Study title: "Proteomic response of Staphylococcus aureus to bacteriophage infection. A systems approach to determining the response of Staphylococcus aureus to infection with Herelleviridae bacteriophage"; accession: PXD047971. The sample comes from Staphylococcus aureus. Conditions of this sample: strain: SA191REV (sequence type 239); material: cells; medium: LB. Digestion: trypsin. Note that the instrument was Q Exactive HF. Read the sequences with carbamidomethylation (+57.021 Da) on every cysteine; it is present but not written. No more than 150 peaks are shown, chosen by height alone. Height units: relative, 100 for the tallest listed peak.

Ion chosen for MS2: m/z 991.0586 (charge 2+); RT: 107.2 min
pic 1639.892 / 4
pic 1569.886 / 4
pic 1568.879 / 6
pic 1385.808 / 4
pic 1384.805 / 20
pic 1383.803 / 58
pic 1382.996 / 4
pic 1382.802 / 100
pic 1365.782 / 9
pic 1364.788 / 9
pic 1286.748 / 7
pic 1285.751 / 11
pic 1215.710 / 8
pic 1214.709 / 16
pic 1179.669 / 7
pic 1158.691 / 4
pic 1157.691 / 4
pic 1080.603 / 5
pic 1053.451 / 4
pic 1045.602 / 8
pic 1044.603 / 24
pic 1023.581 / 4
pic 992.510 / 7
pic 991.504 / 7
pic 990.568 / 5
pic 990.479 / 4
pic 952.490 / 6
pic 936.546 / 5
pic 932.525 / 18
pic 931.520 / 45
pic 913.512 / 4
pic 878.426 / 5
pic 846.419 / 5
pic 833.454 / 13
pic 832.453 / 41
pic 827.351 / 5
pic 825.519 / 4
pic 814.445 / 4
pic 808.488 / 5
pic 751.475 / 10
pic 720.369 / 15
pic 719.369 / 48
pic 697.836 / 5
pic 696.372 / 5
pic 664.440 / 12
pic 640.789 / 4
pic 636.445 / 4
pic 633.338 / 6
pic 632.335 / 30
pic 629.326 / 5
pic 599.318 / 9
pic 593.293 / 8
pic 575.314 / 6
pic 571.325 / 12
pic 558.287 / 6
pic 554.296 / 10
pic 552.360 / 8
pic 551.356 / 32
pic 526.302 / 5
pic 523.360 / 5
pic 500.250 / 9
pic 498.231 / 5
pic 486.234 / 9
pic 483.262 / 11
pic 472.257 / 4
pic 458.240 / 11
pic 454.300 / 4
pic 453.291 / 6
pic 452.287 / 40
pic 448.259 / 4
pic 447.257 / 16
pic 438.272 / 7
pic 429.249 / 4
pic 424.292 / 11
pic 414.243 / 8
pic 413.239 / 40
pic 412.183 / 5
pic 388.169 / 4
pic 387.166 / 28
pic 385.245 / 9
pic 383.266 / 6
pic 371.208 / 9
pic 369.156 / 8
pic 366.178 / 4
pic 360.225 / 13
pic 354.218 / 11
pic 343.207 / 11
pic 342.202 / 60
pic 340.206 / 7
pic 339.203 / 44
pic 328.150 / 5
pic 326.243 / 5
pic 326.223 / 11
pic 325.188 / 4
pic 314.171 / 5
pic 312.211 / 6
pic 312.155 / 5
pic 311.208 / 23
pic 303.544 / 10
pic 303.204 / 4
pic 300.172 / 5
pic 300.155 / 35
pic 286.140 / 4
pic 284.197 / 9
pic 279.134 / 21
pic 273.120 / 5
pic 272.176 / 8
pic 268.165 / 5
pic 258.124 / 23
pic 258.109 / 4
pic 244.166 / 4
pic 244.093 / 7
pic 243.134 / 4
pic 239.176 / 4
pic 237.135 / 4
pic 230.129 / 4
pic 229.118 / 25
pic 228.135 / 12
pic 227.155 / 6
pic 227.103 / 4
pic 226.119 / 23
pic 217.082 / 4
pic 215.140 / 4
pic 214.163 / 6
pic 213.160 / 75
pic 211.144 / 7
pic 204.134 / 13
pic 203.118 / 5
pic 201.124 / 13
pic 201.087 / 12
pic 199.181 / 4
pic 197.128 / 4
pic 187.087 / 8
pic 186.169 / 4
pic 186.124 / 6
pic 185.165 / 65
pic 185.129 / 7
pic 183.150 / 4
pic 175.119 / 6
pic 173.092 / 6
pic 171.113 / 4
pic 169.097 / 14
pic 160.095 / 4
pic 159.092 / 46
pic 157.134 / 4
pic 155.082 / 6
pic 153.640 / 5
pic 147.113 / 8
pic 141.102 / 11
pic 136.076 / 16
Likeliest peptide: IVEAWPAGLIVLSGQSGVGK (prob. 0.99)
Modifications: none
Intensity explained: 73%
Cleavages seen: 18 of 19
Protein match: Small ribosomal subunit biogenesis GTPase RsgA (rsgA, P67681)
Location: 151-170
Taxon: Staphylococcus aureus
Observed mass: 1980.103 Da
Assigned peaks: int PA-CO = 141.102, y1 = 147.113, W immonium = 159.092, W immonium iso1 = 160.095, int PA = 169.097, int GL = 171.113, int EA-CO = 173.092, a2 = 185.165, y2-H2O = 186.124, a2 iso1 = 186.169, int EA = 201.087, int LS = 201.124, y2 = 204.134, b2 = 213.160, b2 iso1 = 214.163, int PAG = 226.119, int VE = 229.118, int AW-CO = 230.129, int AW = 258.124, int SGQ = 273.120, int GLI = 284.197, int VEA = 300.155, y3 = 303.204, int LIV = 326.243, int PAGL = 339.203, int PAGL iso1 = 340.206, b3 = 342.202, b3 iso1 = 343.207, y4 = 360.225, int EAW-H2O = 369.156, int GLIV = 383.266, a4 = 385.245, int EAW = 387.166, int EAW iso1 = 388.169, b4 = 413.239, b4 iso1 = 414.243, y5-H2O = 429.249, y5 = 447.257, y5 iso1 = 448.259, int PAGLI = 452.287, int PAGLI iso1 = 453.291, int VEAW = 486.234, int PAGLIV = 551.356, int PAGLIV iso1 = 552.360, y6-NH3 = 558.287, a5 = 571.325, y6 = 575.314, b5 = 599.318, y7 = 632.335, y7 iso1 = 633.338, b6 = 696.372, y8 = 719.369, y8 iso1 = 720.369, y9-H2O = 814.445, y9 = 832.453, y9 iso1 = 833.454, y10-H2O = 913.512, y10 = 931.520, y10 iso1 = 932.525, y11 = 1044.603, y11 iso1 = 1045.602, y12 = 1157.691, y12 iso1 = 1158.691, y13 = 1214.709, y13 iso1 = 1215.710, y14 = 1285.751, y14 iso1 = 1286.748, y15-H2O = 1364.788, y15-H2O iso1 = 1365.782, y15 = 1382.802, y15 iso1 = 1383.803, y15 iso2 = 1384.805, y15 iso3 = 1385.808, y16 = 1568.879, y16 iso1 = 1569.886